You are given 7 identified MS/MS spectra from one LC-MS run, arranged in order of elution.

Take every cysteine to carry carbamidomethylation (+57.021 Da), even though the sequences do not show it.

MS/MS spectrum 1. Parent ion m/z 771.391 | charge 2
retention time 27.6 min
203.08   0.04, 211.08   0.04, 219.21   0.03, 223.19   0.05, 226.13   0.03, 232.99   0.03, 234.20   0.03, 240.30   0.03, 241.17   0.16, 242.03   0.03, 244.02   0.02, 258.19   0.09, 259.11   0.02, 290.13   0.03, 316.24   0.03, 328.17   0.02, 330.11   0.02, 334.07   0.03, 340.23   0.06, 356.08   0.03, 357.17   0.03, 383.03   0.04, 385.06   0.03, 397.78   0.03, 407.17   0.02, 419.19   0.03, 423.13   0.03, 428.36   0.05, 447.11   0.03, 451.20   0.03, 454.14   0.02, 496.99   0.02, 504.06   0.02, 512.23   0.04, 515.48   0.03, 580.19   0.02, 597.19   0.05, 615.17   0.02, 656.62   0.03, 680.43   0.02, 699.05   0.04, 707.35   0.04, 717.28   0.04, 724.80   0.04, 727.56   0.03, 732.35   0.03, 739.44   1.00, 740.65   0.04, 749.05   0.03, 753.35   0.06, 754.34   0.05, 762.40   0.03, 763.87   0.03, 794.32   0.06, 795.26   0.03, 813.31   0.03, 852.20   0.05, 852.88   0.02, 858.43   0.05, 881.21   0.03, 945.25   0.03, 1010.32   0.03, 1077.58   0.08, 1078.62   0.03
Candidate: TRPIESPAPGVM[+15.9949]DR 90%
Labelled peaks: y(2) (290.13), y(8) (858.43), b(2) (258.19), b(5) (597.19), y(3)-18 (419.19), b(2)-17 (241.17), b(4)-17 (451.20), b(5)-17 (580.19)

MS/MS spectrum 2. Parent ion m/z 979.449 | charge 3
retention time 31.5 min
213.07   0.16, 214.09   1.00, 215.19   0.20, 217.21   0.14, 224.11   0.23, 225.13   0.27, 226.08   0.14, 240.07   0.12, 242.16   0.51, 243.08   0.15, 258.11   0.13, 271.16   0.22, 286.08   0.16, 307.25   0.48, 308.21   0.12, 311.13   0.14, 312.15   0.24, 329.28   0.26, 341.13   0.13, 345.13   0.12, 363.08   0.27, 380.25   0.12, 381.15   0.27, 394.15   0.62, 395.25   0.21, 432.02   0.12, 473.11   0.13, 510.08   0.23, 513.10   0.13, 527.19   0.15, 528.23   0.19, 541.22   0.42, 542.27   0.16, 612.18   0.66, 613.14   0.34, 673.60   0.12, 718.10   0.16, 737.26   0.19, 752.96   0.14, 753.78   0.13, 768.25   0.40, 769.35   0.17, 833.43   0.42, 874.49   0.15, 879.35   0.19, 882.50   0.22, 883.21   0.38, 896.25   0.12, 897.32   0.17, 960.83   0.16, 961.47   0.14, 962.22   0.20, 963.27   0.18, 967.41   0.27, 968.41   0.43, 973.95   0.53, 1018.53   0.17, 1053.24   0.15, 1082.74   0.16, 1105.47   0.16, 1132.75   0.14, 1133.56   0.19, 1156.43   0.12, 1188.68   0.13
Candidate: QLSSEQTENGVVCASAGNHAQGVAFSCK 90%
Labelled peaks: y(2) (307.25), y(3) (394.15), y(4) (541.22), y(4)^2 (271.16), y(5) (612.18), y(7) (768.25), y(8) (896.25), y(9) (967.41), y(17)^2 (882.50), y(19)^2 (960.83), y(22)^2 (1132.75), b(2) (242.16), b(3) (329.28), y(8)-17 (879.35), b(2)-18 (224.11), b(2)-17 (225.13), b(3)-18 (311.13), b(3)-17 (312.15), b(5)-18 (527.19), b(5)-17 (528.23), b(11)-17 (1156.43), a(2) (214.09), y(3) iso1 (395.25), y(4) iso1 (542.27), y(5) iso1 (613.14), y(7) iso1 (769.35)

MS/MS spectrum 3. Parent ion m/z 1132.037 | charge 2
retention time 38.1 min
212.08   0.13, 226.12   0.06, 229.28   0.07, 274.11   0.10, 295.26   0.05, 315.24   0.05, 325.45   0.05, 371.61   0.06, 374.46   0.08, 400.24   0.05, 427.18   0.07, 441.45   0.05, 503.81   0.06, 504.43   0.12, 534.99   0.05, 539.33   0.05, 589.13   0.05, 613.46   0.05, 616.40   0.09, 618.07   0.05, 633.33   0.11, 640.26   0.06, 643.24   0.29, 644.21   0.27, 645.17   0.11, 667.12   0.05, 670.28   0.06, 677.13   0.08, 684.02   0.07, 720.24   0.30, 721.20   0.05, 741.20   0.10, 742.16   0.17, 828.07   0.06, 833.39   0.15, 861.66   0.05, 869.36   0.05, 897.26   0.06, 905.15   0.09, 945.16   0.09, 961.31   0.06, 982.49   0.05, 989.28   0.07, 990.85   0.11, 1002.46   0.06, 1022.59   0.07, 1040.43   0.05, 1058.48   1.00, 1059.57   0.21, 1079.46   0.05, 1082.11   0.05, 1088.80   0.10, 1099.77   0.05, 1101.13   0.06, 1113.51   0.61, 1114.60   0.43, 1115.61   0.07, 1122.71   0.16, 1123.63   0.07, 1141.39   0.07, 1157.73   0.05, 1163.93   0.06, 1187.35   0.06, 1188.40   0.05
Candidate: GPNTGGM[+15.9949]GAYSPVPQISEETVR 90%
Labelled peaks: y(2) (274.11), y(5) (633.33), y(6) (720.24), y(7) (833.39), y(8) (961.31), y(9) (1058.48), b(5) (427.18), y(9)-18 (1040.43), b(8)-18 (670.28), b(9)-18 (741.20), b(9)-17 (742.16), b(10)-17 (905.15), y(6) iso1 (721.20), y(9) iso1 (1059.57)

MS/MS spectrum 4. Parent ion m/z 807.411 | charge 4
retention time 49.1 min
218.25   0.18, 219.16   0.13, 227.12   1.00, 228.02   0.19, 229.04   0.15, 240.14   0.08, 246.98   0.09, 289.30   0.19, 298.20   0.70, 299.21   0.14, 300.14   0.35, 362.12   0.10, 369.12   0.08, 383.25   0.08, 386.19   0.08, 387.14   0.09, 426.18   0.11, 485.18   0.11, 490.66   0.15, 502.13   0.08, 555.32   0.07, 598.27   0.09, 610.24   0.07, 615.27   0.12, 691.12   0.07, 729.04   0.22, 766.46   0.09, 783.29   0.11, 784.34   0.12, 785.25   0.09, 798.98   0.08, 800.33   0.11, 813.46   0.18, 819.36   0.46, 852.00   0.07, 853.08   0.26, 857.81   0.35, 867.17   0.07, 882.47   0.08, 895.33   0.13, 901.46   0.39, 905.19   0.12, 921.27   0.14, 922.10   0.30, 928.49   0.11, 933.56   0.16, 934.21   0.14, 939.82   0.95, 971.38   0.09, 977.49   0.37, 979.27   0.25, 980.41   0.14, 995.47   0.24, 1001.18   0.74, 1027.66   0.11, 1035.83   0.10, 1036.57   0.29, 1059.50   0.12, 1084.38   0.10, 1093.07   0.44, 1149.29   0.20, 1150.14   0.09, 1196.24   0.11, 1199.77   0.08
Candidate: LIAIDMDGTLLNDHHEVTEEVRDALHAAK 99%
Labelled peaks: y(2) (218.25), y(3) (289.30), y(4) (426.18), y(6) (610.24), y(10)^2 (555.32), y(14)^2 (784.34), y(15)^2 (853.08), y(17)^2 (979.27), y(18)^3 (691.12), y(19)^3 (729.04), y(20)^2 (1149.29), y(21)^2 (1199.77), y(21)^3 (800.33), y(22)^3 (819.36), y(23)^3 (857.81), y(24)^3 (901.46), y(25)^3 (939.82), y(26)^3 (977.49), y(27)^3 (1001.18), b(2) (227.12), b(3) (298.20), b(19)^2 (1059.50), b(16)^2 or y(24)-18^3 (895.33)

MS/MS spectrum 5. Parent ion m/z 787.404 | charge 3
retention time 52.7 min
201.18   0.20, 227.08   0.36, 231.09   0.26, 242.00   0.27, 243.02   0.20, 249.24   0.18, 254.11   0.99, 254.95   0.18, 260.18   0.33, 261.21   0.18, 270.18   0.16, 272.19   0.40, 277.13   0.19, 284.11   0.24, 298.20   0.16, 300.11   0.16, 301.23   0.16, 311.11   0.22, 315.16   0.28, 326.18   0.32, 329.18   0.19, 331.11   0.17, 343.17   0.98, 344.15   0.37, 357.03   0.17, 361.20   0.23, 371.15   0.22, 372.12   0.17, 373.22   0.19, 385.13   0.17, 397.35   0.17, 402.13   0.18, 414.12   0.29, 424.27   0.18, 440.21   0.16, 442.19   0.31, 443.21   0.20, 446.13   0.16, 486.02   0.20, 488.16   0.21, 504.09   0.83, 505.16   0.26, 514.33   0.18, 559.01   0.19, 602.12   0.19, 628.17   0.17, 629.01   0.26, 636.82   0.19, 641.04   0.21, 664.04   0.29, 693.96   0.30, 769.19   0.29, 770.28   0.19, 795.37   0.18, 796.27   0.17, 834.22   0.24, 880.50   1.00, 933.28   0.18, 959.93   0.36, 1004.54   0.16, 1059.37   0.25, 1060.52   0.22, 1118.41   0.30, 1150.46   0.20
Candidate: ASIAVCPGSFDPVTYGHLDIIK 99%
Labelled peaks: y(2) (260.18), y(3) (373.22), y(4) (488.16), y(7) (795.37), y(9) (1059.37), y(17)^2 (959.93), b(3) (272.19), b(4) (343.17), b(5) (442.19), b(3)-18 (254.11), b(5)-18 (424.27), b(6) or b(12)^2 (602.12)

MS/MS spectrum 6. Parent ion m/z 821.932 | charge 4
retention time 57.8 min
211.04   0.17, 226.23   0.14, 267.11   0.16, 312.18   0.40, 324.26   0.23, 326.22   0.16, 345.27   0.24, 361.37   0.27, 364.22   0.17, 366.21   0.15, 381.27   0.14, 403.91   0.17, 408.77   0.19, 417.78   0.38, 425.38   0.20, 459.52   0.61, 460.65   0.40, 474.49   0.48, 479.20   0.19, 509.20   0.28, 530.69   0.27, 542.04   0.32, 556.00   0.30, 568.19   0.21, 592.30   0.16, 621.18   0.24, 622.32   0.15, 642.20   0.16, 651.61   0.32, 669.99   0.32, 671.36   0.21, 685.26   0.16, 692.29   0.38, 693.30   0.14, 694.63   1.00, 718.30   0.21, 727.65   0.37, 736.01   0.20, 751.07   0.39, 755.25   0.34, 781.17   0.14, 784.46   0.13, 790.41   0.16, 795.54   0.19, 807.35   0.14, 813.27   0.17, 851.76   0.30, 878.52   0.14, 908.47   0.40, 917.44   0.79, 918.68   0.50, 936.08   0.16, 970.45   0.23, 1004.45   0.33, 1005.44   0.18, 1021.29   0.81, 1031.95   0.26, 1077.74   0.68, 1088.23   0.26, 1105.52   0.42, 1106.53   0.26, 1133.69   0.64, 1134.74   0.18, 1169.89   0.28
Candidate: HGEGKPDLLYIDLHLIHEVTSPQAFEGLR 99%
Labelled peaks: y(3) (345.27), y(5) (621.18), y(6) (692.29), y(8) (917.44), y(9) (1004.45), y(10) (1105.52), y(13)^2 (736.01), y(19)^2 (1088.23), y(20)^2 (1169.89), b(5) (509.20), b(7)^2 (361.37), b(8)^2 (417.78), b(9)^2 (474.49), b(10)^2 (556.00), b(12)^2 (669.99), b(15)^2 (851.76), b(15)^3 (568.19), b(16)^2 (908.47), b(17)^3 (651.61), b(18)^3 (694.63), b(19)^3 (727.65), y(18)^2 or b(18)-18^2 (1031.95), y(9) iso1 (1005.44), y(10) iso1 (1106.53)

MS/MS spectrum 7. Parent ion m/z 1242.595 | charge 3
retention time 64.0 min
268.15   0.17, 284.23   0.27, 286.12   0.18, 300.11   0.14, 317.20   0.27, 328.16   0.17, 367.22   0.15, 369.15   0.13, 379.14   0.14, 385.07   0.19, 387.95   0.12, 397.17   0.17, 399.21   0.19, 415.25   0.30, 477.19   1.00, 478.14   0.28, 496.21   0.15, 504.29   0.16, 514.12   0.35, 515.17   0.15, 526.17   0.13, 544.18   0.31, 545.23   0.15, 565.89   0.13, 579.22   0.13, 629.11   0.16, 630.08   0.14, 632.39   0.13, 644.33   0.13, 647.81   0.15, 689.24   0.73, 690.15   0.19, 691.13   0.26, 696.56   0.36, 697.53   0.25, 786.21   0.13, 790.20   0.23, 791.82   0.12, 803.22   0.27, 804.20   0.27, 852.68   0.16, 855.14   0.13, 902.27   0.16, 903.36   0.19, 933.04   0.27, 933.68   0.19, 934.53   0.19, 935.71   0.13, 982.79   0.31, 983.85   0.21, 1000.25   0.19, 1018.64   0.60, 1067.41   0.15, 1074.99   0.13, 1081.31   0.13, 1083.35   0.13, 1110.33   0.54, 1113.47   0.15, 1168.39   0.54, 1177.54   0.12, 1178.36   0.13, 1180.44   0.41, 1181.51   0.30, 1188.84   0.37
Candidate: VPSTEEM[+15.9949]YNIIVDALAVCPTDRFWVNPDCGLK 99%
Labelled peaks: y(3) (317.20), y(4) (477.19), y(6) (689.24), y(7) (803.22), y(8) (902.27), y(11)^2 (696.56), y(15)^2 (933.04), y(16)^2 (982.79), y(18)^2 (1074.99), b(3) (284.23), b(4) (385.07), b(5) (514.12), b(7) (790.20), b(9) (1067.41), b(10) (1180.44), b(21)^2 (1168.39), y(3)-17 (300.11), b(4)-18 (367.22), b(5)-18 (496.21), y(19)^2 or b(20)^2 (1110.33), y(4) iso1 (478.14), b(5) iso1 (515.17), y(6) iso1 (690.15), b(10) iso1 (1181.51)

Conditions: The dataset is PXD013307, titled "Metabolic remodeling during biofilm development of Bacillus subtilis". Source organism: Bacillus subtilis subsp. subtilis NCIB 3610 = ATCC 6051 = DSM 10. Conditions of this sample: strain: NCIB 3610; material: pellicle biofilm cells; time: 32 h. Proteolysis: trypsin. The fragments were produced by HCD. Fragment masses are of low resolution, good to about 0.5 m/z.